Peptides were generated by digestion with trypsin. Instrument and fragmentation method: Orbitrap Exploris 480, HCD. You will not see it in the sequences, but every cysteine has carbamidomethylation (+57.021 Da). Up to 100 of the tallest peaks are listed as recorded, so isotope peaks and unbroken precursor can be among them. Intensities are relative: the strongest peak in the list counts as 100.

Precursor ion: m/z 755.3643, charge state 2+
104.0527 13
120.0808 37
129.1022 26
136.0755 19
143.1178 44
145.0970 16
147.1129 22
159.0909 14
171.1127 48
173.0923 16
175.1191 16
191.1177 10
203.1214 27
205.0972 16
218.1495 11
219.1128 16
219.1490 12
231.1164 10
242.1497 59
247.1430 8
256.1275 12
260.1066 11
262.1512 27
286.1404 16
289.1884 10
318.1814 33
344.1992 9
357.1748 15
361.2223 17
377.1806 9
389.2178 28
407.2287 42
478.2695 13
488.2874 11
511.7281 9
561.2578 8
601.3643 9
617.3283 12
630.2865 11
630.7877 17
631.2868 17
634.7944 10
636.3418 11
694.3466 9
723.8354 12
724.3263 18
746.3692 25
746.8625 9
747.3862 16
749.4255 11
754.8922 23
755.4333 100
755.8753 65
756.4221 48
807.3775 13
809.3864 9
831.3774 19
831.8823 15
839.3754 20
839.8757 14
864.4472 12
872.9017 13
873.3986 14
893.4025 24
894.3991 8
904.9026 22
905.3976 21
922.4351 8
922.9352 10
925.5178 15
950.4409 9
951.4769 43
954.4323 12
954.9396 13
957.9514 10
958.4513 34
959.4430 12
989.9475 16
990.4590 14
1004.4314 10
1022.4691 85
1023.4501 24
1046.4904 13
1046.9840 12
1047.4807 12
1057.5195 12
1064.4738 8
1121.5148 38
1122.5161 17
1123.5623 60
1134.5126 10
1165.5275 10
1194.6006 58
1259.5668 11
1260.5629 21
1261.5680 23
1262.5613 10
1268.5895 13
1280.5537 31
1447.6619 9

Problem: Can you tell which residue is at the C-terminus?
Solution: Lysine, symbol K.

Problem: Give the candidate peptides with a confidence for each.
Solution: GIAFVEM(ox)EDAAAAAK 99%

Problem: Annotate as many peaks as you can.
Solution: 104.0527: immonium M; 120.0808: immonium F; 129.1022: y1-18; 143.1178: a2; 147.1129: y1; 171.1127: b2; 218.1495: y2; 242.1497: b3; 289.1884: y3; 318.1814: internal AFV; 361.2223: a4; 389.2178: b4; 488.2874: b5; 511.7281: y10(2+); 561.2578: y11(2+); 617.3283: b6; 634.7944: y12(2+); 746.3692: y8; 893.4025: b8; 894.3991: b8+i; 958.4513: y10-64; 1004.4314: y10-18; 1057.5195: y11-64; 1121.5148: y11; 1122.5161: y11+i; 1268.5895: y12